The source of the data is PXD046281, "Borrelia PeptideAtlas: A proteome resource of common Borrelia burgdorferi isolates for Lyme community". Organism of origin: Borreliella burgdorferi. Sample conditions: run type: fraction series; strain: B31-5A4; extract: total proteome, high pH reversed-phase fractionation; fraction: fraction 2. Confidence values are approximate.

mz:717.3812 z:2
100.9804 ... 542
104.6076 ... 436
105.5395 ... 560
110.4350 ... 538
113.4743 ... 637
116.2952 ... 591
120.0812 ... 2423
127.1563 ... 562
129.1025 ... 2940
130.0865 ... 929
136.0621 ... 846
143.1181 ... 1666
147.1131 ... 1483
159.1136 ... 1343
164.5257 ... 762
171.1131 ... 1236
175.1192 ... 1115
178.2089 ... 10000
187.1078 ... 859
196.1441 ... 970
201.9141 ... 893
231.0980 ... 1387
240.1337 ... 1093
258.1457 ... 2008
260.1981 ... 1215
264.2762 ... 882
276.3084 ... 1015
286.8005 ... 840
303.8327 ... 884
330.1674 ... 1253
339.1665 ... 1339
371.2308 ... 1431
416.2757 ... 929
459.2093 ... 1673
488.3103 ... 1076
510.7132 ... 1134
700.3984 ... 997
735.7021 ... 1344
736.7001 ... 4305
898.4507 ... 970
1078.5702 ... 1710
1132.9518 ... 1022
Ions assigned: none
Sequences that fit: no confident match
Observed mass: 1432.748 Da